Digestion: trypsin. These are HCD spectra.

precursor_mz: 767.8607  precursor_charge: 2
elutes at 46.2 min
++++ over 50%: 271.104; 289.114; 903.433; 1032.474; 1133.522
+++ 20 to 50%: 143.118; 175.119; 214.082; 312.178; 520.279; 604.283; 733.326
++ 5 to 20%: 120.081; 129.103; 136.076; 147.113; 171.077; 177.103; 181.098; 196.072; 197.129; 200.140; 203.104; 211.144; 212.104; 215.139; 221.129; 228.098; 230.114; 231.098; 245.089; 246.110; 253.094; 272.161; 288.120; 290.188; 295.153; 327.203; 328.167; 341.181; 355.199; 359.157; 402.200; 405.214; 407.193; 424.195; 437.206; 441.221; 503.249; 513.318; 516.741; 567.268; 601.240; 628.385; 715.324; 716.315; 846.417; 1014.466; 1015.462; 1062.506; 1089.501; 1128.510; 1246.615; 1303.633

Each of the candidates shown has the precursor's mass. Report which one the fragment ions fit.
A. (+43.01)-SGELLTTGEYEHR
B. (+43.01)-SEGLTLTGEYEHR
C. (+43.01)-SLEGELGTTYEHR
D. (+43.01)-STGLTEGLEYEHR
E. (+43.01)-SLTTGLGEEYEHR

Option D.

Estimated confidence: 99%
Interpreted peaks:
175.119: y1
312.178: y2
441.221: y3
604.283: y4
733.326: y5
846.417: y6
903.433: y7
1032.474: y8
516.741: y8^2
1133.522: y9
567.268: y9^2
1246.615: y10
1303.633: y11
289.114: b3
402.200: b4
503.249: b5
295.153: y2-NH3
424.195: y3-NH3
1014.466: y8-H2O
214.082: b2-H2O
271.104: b3-H2O
197.129: internal-LT-H2O
203.104: internal-TE-CO
215.139: internal-LT
231.098: internal-TE
272.161: internal-TGL
288.120: internal-TEG
136.076: immonium Y
1015.462: y8-H2O M+1